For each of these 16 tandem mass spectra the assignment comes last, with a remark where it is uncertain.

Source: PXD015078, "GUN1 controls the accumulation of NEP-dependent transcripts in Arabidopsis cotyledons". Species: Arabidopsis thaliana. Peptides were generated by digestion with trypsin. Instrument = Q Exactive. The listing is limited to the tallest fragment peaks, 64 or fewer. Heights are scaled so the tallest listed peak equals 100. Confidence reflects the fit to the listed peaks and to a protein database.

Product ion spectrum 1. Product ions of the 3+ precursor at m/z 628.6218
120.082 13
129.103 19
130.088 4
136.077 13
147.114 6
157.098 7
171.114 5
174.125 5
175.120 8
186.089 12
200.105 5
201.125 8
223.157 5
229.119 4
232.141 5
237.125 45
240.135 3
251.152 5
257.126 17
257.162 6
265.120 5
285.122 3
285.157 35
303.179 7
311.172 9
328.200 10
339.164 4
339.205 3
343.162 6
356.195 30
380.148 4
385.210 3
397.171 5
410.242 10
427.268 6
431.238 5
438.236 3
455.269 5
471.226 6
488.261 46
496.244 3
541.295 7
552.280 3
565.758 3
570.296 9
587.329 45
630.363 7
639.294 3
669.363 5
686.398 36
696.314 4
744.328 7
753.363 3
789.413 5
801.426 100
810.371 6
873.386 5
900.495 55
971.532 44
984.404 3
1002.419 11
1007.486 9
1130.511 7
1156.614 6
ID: TYDLNFKEEN[-17.0265]NNGSQK, 20%; TYDLNFKEENN[-17.0265]NGSQK, 20%; TYDLNFKEENNN[-17.0265]GSQK, 20%; TYDLNFKEENNNGSQ[-17.0265]K, 10%
Peak identities (top candidate): 237.125: a2, 129.103: y1-H2O, 120.082: F immonium, 136.077: Y immonium, 1002.419: y9, 744.328: y7, 1130.511: y10, 810.371: y14 2+, 257.162: y2-H2O, 147.114: y1, 265.120: b2, 873.386: y8, 380.148: b3, 696.314: y12 2+, 130.088: y1-NH3, 639.294: y11 2+, 984.404: y9-H2O, 565.758: y10 2+

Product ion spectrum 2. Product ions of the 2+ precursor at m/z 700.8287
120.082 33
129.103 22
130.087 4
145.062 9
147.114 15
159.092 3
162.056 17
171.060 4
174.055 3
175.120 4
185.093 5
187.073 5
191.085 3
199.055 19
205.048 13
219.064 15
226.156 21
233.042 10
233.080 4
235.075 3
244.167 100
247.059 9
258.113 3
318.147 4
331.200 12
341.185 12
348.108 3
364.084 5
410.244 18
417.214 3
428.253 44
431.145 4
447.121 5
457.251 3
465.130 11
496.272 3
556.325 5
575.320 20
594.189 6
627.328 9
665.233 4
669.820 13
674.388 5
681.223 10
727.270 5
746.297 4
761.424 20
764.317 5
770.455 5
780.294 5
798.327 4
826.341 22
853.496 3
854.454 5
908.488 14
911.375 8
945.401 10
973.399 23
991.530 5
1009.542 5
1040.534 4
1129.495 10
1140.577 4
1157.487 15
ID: unknown

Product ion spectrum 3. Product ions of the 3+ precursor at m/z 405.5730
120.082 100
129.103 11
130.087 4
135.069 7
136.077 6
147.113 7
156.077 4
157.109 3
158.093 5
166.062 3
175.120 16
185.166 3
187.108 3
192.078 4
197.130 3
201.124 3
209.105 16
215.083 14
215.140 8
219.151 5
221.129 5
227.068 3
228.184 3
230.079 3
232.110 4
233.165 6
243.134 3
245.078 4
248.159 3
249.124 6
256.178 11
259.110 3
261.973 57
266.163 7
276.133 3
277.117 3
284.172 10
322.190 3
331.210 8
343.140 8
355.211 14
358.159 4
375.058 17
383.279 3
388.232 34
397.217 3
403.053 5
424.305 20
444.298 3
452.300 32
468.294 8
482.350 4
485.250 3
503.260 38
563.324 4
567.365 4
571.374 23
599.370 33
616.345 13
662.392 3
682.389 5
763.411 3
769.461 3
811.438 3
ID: RVPVFLDGGVR, 99%
Peak identities: 120.082: F immonium, 503.260: y5, 388.232: y4, 599.370: b5, 452.300: b4, 571.374: a5, 424.305: a4, 175.120: y1, 616.345: y6, 256.178: b2, 331.210: y3, 158.093: y1-NH3, 197.130: int VP, 228.184: a2, 230.079: int DGG, 763.411: y7, 485.250: y5-H2O, 157.109: y1-H2O

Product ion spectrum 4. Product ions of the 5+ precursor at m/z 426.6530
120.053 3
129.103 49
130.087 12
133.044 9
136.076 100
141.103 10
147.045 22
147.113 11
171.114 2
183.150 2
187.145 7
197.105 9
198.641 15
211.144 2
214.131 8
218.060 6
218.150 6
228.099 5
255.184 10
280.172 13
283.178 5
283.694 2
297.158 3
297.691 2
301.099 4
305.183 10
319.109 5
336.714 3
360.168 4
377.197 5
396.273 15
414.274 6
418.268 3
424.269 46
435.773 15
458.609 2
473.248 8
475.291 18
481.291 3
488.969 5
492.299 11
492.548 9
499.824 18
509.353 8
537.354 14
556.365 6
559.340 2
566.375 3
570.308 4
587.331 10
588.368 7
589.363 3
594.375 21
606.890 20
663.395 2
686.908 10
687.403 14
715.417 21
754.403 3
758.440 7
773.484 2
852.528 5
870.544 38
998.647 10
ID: YGRPLLGC[+57.0215]TIKPK[+57.0215]LGLSAK, 90%
Peak identities: 136.076: Y immonium, 129.103: y1-H2O, 424.269: int GRPL, 870.544: y8, 715.417: y13 2+, 606.890: y11 2+, 475.291: y5, 499.824: y9 2+, 435.773: y8 2+, 130.087: y1-NH3, 147.113: y1, 686.908: y12 2+, 305.183: y3, 587.331: b5, 255.184: int PK[+57.0215]-CO, 998.647: y9, 133.044: C(cam) immonium, 214.131: int GR, 588.368: y6, 218.060: int GC[+57.0215], 556.365: y10 2+, 218.150: y2, 319.109: int GC[+57.0215]T, 377.197: b3, 283.178: int PK[+57.0215], 852.528: y8-H2O, 301.099: int GC[+57.0215]T-H2O, 360.168: b3-NH3, 570.308: b5-NH3, 418.268: y4, 773.484: y7, 171.114: int LG, 211.144: int PL, 183.150: int PL-CO, 559.340: a5

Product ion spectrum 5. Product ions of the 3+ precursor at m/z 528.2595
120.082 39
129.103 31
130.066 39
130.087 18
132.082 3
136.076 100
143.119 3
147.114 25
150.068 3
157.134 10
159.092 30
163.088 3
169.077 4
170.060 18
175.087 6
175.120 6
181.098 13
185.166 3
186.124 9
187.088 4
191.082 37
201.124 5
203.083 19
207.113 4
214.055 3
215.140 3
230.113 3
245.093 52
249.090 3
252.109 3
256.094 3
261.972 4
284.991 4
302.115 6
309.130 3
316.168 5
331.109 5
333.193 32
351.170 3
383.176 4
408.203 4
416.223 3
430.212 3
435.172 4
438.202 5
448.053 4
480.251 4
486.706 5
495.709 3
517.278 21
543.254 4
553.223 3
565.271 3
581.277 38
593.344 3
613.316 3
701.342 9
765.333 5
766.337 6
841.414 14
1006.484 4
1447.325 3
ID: FN[-17.0265]GGGHVNHSIFWK, 70%
Peak identities: 245.093: b2, 120.082: F immonium, 333.193: y2, 129.103: y1-H2O, 159.092: W immonium, 147.114: y1, 130.087: y1-NH3, 766.337: b8, 302.115: b3, 316.168: y2-NH3, 486.706: b10-H2O 2+, 480.251: y3, 408.203: int GHVN, 543.254: b11-H2O 2+, 553.223: b6, 593.344: y4, 309.130: int GGGH, 495.709: b10 2+, 252.109: int GGH

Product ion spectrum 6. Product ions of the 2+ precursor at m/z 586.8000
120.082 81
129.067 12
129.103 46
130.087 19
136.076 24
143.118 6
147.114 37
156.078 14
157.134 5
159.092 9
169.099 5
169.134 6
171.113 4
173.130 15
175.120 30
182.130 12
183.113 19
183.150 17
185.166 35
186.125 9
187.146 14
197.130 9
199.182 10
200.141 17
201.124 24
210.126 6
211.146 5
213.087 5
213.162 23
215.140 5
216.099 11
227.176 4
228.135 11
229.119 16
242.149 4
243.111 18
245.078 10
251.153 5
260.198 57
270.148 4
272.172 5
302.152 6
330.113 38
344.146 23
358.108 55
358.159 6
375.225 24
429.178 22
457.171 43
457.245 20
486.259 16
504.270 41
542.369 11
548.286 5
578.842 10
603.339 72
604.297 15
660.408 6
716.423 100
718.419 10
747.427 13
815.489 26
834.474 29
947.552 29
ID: C[+39.9949]DVVLVEDLK, 70%
Peak identities: 716.423: y6, 603.339: y5, 260.198: y2, 358.108: b3, 129.103: y1-H2O, 457.171: b4, 504.270: y4, 330.113: a3, 147.114: y1, 185.166: int VL-CO, 815.489: y7, 201.124: int VE-CO, 375.225: y3, 344.146: int VED, 213.162: int VL, 130.087: y1-NH3, 229.119: int VE, 486.259: y4-H2O, 245.078: int ED

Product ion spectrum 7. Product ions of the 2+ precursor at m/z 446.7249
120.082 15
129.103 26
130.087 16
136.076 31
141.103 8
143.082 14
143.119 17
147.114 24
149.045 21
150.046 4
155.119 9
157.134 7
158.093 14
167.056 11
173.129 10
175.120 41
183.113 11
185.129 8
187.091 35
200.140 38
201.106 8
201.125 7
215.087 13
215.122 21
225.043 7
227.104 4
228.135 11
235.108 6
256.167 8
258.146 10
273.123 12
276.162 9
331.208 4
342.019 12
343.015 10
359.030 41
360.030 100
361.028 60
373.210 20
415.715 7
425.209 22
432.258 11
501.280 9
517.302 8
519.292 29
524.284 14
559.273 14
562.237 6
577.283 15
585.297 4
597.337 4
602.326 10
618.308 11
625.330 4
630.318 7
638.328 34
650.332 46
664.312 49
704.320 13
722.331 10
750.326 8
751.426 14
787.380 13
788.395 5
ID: unidentified

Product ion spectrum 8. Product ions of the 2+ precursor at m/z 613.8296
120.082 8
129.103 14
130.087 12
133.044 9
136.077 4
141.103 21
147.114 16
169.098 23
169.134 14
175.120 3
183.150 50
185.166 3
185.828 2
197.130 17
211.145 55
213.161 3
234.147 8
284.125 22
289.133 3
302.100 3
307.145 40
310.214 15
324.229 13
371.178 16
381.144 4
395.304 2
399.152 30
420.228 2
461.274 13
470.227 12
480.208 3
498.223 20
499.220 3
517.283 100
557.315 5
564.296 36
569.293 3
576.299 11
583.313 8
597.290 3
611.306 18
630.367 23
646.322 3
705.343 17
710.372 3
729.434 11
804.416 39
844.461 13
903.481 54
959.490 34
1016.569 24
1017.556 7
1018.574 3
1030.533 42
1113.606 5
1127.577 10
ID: VPADDVLPLC[+57.0215]K, 99%
Peak identities: 517.283: y4, 211.145: int LP, 183.150: int LP-CO, 1030.533: y9, 307.145: y2, 564.296: y10 2+, 959.490: y8, 399.152: int PADD, 630.367: y5, 169.098: int PA, 284.125: int PAD, 141.103: int PA-CO, 498.223: b5, 611.306: int PADDVL, 197.130: b2, 371.178: int PLC[+57.0215], 147.114: y1, 310.214: int VLP, 169.134: a2, 129.103: y1-H2O, 324.229: int LPL, 844.461: y7, 130.087: y1-NH3, 470.227: a5, 729.434: y6, 1127.577: y10, 133.044: C(cam) immonium, 289.133: y2-H2O, 213.161: int VL, 185.166: int VL-CO, 597.290: b6, 480.208: b5-H2O, 710.372: b7, 569.293: a6, 302.100: int ADD, 420.228: y3

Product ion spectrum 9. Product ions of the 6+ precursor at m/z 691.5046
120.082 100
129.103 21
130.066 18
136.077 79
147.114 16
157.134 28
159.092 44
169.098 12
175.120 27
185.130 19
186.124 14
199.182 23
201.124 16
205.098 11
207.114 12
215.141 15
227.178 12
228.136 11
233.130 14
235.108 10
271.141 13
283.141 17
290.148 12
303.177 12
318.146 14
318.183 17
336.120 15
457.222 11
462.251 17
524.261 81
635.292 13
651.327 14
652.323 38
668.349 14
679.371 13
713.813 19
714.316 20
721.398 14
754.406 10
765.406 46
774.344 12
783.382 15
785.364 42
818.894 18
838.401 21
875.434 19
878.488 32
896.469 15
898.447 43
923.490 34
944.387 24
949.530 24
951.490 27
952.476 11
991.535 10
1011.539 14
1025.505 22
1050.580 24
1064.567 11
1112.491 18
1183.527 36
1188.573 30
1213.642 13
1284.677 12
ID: ALEAFHC[+57.0215]DPAAWGVNVQPYSGSPANFAAYTALLQPHDR as its M+2 isotope, 85%
Peak identities: 120.082: F immonium, 524.261: y4, 136.077: Y immonium, 765.406: y6, 159.092: W immonium, 652.323: y5, 1183.527: b11, 878.488: y7, 157.134: a2, 175.120: y1, 949.530: y8, 1050.580: y9, 199.182: int LL-CO, 714.316: b13 2+ isotope, 713.813: b13 2+, 185.130: b2, 1112.491: b10, 283.141: int PAN, 651.327: b6-H2O, 635.292: y5-NH3, 1213.642: y10, 271.141: int GVN, 290.148: y2, 227.178: int LL, 169.098: int PA, 207.114: int AY-CO, 1284.677: y11, 457.222: int WGVN, 228.136: int VQ, 235.108: int AY

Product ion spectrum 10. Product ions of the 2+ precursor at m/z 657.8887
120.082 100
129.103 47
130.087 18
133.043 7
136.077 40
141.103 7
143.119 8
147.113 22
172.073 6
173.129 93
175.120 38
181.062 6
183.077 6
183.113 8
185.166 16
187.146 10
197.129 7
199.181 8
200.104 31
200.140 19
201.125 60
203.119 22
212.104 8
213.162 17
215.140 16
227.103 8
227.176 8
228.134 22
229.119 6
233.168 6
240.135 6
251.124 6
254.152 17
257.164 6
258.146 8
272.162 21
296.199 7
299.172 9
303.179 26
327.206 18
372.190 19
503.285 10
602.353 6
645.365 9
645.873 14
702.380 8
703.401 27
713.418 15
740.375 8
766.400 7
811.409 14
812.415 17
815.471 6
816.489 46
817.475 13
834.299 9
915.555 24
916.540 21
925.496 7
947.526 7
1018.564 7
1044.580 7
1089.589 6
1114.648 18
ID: SIAQVLTVIS[+27.9949]QK, 90%
Peak identities: 173.129: a2, 201.125: b2, 129.103: y1-H2O, 816.489: y7, 703.401: y6, 915.555: y8, 147.113: y1, 272.162: b3, 372.190: y3-H2O, 1114.648: y10, 130.087: y1-NH3, 254.152: b3-H2O, 713.418: b7, 503.285: y4, 299.172: int AQV, 258.146: y2-NH3, 183.113: b2-H2O, 257.164: y2-H2O, 602.353: y5

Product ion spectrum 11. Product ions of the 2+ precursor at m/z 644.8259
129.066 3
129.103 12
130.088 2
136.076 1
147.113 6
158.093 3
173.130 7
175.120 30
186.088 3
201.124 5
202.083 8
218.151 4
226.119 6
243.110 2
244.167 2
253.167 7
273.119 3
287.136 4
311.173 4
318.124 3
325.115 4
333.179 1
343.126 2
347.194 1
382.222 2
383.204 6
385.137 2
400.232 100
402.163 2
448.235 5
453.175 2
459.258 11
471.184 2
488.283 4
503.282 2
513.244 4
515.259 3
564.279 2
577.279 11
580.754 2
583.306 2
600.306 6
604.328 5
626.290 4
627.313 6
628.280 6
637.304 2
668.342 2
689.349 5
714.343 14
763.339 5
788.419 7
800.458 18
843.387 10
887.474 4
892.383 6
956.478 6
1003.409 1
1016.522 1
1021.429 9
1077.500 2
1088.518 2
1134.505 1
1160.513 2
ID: SNAEVVTEPQSK, 90%
Peak identities: 129.103: y1-H2O, 459.258: y4, 202.083: b2, 788.419: y7, 600.306: b6, 147.113: y1, 689.349: y6, 273.119: b3, 130.088: y1-NH3, 385.137: b4-NH3, 402.163: b4, 1016.522: y9

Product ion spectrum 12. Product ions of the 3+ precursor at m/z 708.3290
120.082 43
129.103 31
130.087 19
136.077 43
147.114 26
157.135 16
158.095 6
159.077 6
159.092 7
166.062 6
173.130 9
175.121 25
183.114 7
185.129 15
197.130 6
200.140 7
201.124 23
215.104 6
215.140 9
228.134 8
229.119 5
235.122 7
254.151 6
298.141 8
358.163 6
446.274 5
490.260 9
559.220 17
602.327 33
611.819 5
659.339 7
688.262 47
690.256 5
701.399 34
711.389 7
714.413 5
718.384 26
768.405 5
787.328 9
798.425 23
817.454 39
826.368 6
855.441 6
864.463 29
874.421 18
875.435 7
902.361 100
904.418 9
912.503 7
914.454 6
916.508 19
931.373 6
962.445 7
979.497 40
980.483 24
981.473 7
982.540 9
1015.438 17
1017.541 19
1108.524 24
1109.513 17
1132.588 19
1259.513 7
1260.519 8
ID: M[+15.9949]NLSD[-18.0106]EVDLEDYVSRPDK, 35%; M[+15.9949]NLSDE[-18.0106]VDLEDYVSRPDK, 20%; M[+15.9949]NLS[-18.0106]DEVDLEDYVSRPDK, 20%; M[+15.9949]NLSDEVD[-18.0106]LEDYVSRPDK, 10%
Peak identities (top candidate): 902.361: b8, 688.262: b6, 136.077: Y immonium, 979.497: y8, 701.399: y6, 602.327: y5, 129.103: y1-H2O, 864.463: y7, 147.114: y1, 1108.524: y9, 201.124: int LS, 130.087: y1-NH3, 559.220: b5, 1015.438: b9, 173.130: int LS-CO, 787.328: b7, 298.141: int LSD[-18.0106], 1260.519: b11 isotope, 228.134: int NL, 200.140: int NL-CO, 1259.513: b11, 962.445: y8-NH3, 183.114: int LS-H2O, 358.163: int DLE, 215.104: int VD, 229.119: int EV

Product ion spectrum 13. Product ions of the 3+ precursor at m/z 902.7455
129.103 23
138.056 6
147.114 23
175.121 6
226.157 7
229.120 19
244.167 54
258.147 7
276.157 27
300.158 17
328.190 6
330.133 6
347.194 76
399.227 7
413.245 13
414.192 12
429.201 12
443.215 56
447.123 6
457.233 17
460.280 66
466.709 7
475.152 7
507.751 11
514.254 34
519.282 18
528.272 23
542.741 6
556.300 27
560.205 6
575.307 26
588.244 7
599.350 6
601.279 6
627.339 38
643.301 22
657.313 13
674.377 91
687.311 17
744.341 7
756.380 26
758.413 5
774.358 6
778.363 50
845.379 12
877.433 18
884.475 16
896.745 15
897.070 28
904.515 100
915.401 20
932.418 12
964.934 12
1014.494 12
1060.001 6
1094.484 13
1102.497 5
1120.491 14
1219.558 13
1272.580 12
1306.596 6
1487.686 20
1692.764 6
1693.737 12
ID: M[+15.9949]ETD[-18.0106]IVSASSTVSQEEHVSGDTSSPK, 35%; M[+15.9949]E[-18.0106]TDIVSASSTVSQEEHVSGDTSSPK, 30%; M[+15.9949]ET[-18.0106]DIVSASSTVSQEEHVSGDTSSPK, 25%
Peak identities (top candidate): 244.167: y2, 778.363: y8, 897.070: p-NH3 3+, 129.103: y1-H2O, 147.114: y1, 915.401: b17 2+, 1487.686: y14, 519.282: y5, 877.433: y9, 687.311: b6, 896.745: p-H2O 3+, 1120.491: b11, 1219.558: b12, 1094.484: b21 2+, 932.418: b9, 1014.494: y10, 964.934: b18 2+, 845.379: b8, 1272.580: y12, 507.751: y10 2+, 226.157: y2-H2O, 258.147: int VSA, 744.341: y14 2+, 475.152: b4, 588.244: b5, 1306.596: b13, 1060.001: y21 2+

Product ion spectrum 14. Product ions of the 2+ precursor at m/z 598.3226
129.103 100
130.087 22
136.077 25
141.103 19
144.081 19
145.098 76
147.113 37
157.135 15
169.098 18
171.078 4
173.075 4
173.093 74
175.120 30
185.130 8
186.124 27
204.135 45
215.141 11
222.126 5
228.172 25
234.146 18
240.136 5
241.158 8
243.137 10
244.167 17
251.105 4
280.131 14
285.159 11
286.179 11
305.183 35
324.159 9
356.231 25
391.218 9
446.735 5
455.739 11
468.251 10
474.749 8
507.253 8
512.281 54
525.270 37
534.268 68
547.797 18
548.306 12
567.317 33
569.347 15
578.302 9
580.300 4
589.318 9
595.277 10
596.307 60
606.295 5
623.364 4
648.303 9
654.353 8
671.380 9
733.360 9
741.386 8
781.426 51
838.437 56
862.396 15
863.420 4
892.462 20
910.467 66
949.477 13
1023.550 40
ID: TAIEK[+57.0215]AGYTGK, 75%
Peak identities: 129.103: y1-H2O, 145.098: a2, 173.093: b2, 910.467: y8, 596.307: y6, 512.281: y9 2+, 781.426: y7, 204.135: y2, 1023.550: y9, 147.113: y1, 525.270: y5, 305.183: y3, 186.124: y2-H2O, 136.077: Y immonium, 130.087: y1-NH3, 892.462: y8-H2O, 547.797: y10 2+, 157.135: int AI-CO, 215.141: int IE-CO, 286.179: b3, 455.739: y8 2+, 468.251: y4, 243.137: int IE, 671.380: b6, 391.218: y7 2+, 589.318: p-H2O 2+, 578.302: y6-H2O, 654.353: b6-NH3, 507.253: y5-H2O, 185.130: int AI, 446.735: y8-H2O 2+

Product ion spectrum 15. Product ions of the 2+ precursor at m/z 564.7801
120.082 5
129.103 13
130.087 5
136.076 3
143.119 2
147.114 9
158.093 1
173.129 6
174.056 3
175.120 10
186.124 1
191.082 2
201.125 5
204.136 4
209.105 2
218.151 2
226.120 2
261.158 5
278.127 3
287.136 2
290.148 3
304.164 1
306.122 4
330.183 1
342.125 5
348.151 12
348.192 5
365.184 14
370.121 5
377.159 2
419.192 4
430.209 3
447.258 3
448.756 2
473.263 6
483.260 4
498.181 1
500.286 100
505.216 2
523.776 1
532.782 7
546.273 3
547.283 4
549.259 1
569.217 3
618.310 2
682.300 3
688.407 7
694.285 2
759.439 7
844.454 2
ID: [+27.9949]-M[+15.9949]GHAGAIVSGGK, 90%
Peak identities: 129.103: y1-H2O, 147.114: y1, 688.407: y8, 759.439: y9, 532.782: p-CH4SO 2+, 130.087: y1-NH3, 370.121: b3, 348.192: y4, 342.125: a3, 261.158: y3, 306.122: b3-CH4SO, 204.136: y2, 682.300: b7, 569.217: b6, 447.258: y5, 377.159: b4-CH4SO, 448.756: y10 2+, 505.216: b6-CH4SO, 498.181: b5, 186.124: y2-H2O, 330.183: y4-H2O

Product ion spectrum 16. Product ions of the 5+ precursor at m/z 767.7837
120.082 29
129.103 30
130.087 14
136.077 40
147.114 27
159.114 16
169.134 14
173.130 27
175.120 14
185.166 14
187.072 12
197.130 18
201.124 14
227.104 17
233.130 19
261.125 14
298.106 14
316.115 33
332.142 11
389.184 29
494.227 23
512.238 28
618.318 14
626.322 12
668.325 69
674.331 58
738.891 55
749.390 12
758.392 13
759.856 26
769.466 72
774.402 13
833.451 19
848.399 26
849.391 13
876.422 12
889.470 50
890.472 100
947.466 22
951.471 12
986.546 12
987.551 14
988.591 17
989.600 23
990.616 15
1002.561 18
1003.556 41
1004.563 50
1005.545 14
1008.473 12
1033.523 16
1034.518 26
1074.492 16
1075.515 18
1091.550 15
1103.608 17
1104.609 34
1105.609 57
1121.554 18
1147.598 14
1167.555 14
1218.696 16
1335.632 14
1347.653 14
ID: EVSHMC[+57.0215]PFNSAAFPDSLAIAREGELTIGTIDDIQK as its M+2 isotope, 60%
Peak identities: 890.472: y8 isotope, 1105.609: y10 2nd isotope, 889.470: y8, 1004.563: y9 2nd isotope, 1003.556: y9 isotope, 1104.609: y10 isotope, 129.103: y1-H2O, 120.082: F immonium, 147.114: y1, 1002.561: y9, 1103.608: y10, 618.318: y5, 201.124: a2, 130.087: y1-NH3